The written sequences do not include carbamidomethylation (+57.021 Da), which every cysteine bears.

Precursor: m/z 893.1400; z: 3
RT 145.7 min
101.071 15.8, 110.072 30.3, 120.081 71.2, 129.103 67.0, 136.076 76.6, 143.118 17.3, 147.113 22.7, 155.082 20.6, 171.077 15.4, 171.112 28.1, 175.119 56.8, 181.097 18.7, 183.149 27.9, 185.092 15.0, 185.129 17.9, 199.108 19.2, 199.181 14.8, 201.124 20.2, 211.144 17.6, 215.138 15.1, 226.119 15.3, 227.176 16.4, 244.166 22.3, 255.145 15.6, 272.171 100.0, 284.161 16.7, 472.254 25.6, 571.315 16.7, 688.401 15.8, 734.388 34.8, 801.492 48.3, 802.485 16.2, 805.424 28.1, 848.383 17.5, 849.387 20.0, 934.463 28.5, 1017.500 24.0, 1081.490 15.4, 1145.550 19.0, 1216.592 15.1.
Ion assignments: y1 +R (175.119); y2 +P (272.171); y4 +AE (472.254); y5 +V (571.315); y6 +Y (734.388); y7 +A (805.424); y8 +E (934.463); y9 +M(+15.99) (1081.490); b6 (688.401); b7 +L (801.492); y2-NH3 (255.145); y9-CH4SO (1017.500); y11-CH4SO (1216.592); int VA-CO (143.118); int VA (171.112); int PT-H2O (181.097); int LP-CO (183.149); int PS (185.092); int PT (199.108); int LP (211.144); int LT (215.138); int PSV (284.161); imm. Q (101.071); imm. Y (136.076)
Call: KPSVLYLPLTSPTAQM(+15.99)EAYVAEPR - 90%
PTMs: oxidation on M16 | Chemical formula: C121H193N29O37S | Calculated monoisotopic mass: 2676.3833 Da | Mass error: +5.6 ppm | Explained intensity: 63% | From protein: NHS-like protein 2 (NHSL2, Q5HYW2) | Species: Homo sapiens | Measured neutral mass: 2676.398 Da | Stretches of unproven order: K1-Y6, P8-Q15, A21-E22

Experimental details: Sample origin: Homo sapiens. Sample details: strain: primary human umbilical vein endothelial cells (HUVEC); material: cells; extract: nuclear protein fraction; treatment: untreated control; method: Q Exactive, data-dependent label-free. The enzyme used for digestion was trypsin. The spectra were recorded with HCD fragmentation.